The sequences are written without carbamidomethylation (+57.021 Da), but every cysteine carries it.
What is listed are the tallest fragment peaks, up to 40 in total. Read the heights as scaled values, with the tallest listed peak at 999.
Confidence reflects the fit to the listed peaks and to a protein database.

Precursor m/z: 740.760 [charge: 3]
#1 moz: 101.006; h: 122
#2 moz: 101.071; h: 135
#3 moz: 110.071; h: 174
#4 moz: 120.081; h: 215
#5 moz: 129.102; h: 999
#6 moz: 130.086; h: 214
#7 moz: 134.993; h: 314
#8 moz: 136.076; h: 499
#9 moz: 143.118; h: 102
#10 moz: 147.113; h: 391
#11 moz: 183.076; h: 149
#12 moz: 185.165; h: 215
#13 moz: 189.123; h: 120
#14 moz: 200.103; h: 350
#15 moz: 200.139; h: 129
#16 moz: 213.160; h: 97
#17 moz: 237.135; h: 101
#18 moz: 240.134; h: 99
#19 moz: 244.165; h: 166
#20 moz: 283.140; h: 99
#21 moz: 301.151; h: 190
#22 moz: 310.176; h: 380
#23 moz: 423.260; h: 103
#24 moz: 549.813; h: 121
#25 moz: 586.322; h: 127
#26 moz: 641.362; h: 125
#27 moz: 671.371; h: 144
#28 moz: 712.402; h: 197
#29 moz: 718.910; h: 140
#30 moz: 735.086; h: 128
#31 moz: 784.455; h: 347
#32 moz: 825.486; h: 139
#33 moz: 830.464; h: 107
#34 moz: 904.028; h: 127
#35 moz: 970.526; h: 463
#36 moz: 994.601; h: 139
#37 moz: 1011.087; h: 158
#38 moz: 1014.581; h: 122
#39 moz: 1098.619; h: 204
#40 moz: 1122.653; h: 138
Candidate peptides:
1. AQTLKELPLQKGDIVYIYK: 0.99
Mods: none; Chemical formula: C104H170N24O29; Intensity explained: 73%; Bond coverage: 12 of 18; From protein: Sorbin and SH3 domain-containing protein 1 (SORBS1, Q9BX66); Position in protein: 806-824; Organism: Homo sapiens; Measured neutral mass: 2219.258 Da; Order not shown by the fragments: A1-Q2, K5-E6, P8-L9, G12-V15
Ions assigned:
- imm. Q, 101.07
- y1-H2O, 129.10
- y1-NH3, 130.09
- imm. Y, 136.08
- y1, 147.11
- b2-NH3, 183.08
- internal IV-CO, 185.17
- b2, 200.10
- internal IV, 213.16
- b3-H2O, 283.14
- b3, 301.15
- y2, 310.18
- y3, 423.26
- y9(2+), 549.81
- y4, 586.32
- b6, 671.37
- y12(2+), 718.91
- precursor-NH3(3+), 735.09
- b7, 784.46
- y15(2+), 904.03
- y8, 970.53
- b9, 994.60
- y17(2+), 1011.09
- y9, 1098.62
- b10, 1122.65

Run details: Organism(s): Homo sapiens. The sample: run type: fraction series; material: ureter tissue; clinical group: healthy; extract: whole tissue protein extract, OFFGel isoelectric focusing prefractionation, tryptic digest; method: Q Exactive, 120 min reversed-phase gradient, DDA; fraction: OFFGel fraction 5. Peptides were generated by digestion with trypsin. The experiment used HCD for fragmentation.